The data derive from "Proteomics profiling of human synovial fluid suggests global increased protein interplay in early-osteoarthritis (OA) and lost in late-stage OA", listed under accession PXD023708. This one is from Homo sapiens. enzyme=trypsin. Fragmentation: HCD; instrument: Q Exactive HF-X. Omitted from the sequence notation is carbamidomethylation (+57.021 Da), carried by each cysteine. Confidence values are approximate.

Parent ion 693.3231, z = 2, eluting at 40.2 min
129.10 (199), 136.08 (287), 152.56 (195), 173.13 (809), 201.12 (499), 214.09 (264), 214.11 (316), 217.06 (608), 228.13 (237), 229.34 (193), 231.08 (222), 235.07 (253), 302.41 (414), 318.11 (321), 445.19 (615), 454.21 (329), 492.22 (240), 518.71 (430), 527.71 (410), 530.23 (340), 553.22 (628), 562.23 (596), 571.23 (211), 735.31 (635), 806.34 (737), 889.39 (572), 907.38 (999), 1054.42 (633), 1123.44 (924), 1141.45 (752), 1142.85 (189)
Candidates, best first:
  YRGDQDATM[Oxidation]SIL - very high, 99%
Molecular formula: C57H92N16O22S; Error: +1.7 ppm; Explained intensity: 75%; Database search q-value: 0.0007; Source protein: Complement C3 (C3, P01024); Protein positions: 1392-1403; Measured neutral mass: 1384.632 Da; Order not shown by the fragments: Y1-D4, Q5-D6
Ion assignments: 136.08 -> imm. Y; 173.13 -> SI-CO internal; 201.12 -> SI internal; 217.06 -> M[Oxidation]S-H2O internal; 235.07 -> M[Oxidation]S internal; 445.19 -> b8-H2O++; 454.21 -> b8++; 492.22 -> b4; 518.71 -> b9-H2O++; 527.71 -> b9++; 562.23 -> b10-H2O++; 571.23 -> b10++; 735.31 -> b6; 806.34 -> b7; 889.39 -> b8-H2O; 907.38 -> b8; 1054.42 -> b9; 1123.44 -> b10-H2O; 1141.45 -> b10